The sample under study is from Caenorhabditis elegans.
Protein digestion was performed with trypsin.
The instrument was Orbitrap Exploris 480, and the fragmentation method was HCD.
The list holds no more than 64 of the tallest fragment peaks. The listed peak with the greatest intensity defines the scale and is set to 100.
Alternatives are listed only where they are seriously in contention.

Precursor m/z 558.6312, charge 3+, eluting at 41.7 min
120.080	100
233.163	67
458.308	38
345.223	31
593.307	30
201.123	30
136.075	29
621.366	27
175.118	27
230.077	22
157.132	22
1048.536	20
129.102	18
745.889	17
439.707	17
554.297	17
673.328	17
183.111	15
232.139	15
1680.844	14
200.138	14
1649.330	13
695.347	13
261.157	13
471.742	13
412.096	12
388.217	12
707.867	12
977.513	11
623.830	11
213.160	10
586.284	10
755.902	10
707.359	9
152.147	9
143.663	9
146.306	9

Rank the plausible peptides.
FIDLHANNQYLIGR - confident

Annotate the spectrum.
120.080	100 imm F
233.163	67 a2
458.308	38 y4
345.223	31 y3
593.307	30 y10^2
201.123	30 ?
136.075	29 imm Y
621.366	27 y5
175.118	27 y1
230.077	22 ?
157.132	22 ?
1048.536	20 y9
129.102	18 ?
745.889	17 ?
439.707	17 ?
554.297	17 ?
673.328	17 ?
183.111	15 ?
232.139	15 y2
1680.844	14 ?
200.138	14 ?
1649.330	13 ?
695.347	13 ?
261.157	13 b2
471.742	13 ?
412.096	12 ?
388.217	12 ?
707.867	12 ?
977.513	11 y8
623.830	11 ?
213.160	10 ?
586.284	10 ?
755.902	10 ?
707.359	9 y12^2
152.147	9 ?
143.663	9 ?
146.306	9 ?

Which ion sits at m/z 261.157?
What appears at m/z 261.157 is b2, namely the first 2 residues (FI), charge 1+.

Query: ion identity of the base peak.
The ion observed at m/z 120.080 is imm F. It represents the immonium ion of phenylalanine.

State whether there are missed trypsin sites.
Zero missed sites.

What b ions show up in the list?
b2.